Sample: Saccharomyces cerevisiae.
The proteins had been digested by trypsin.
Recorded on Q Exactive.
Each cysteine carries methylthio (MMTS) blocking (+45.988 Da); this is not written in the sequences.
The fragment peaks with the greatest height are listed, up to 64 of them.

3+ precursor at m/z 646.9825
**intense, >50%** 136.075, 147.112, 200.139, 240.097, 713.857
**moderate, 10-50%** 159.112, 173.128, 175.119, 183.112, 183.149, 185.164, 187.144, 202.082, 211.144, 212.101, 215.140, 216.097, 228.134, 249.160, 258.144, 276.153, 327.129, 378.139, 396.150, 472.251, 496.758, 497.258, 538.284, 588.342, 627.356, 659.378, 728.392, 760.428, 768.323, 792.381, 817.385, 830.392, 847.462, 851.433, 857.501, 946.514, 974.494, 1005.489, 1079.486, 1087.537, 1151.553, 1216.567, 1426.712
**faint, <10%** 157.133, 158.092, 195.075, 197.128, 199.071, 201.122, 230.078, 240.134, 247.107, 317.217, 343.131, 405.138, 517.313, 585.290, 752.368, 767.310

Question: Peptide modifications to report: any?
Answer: Yes, the peptide carries cyclisation to pyroglutamate on the N-terminus.

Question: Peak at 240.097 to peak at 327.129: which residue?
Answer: A gap of 87.032 fits serine (S), residue mass 87.032.

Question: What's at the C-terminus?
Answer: K (lysine).

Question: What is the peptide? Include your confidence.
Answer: [Gln->pyro-Glu]-QQSSVPLEEKYEYVEK (secure)

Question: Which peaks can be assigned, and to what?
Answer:
| m/z | ion |
|---|---|
| 147.112 | y1 |
| 276.153 | y2 |
| 538.284 | y4 |
| 830.392 | y6 |
| 1087.537 | y8 |
| 1216.567 | y9 |
| 1426.712 | y11 |
| 713.857 | y11^2+ |
| 240.097 | b2 |
| 327.129 | b3 |
| 258.144 | y2-H2O |
| 396.150 | b4-H2O |
| 212.101 | a2 |
| 136.075 | imm(Y) |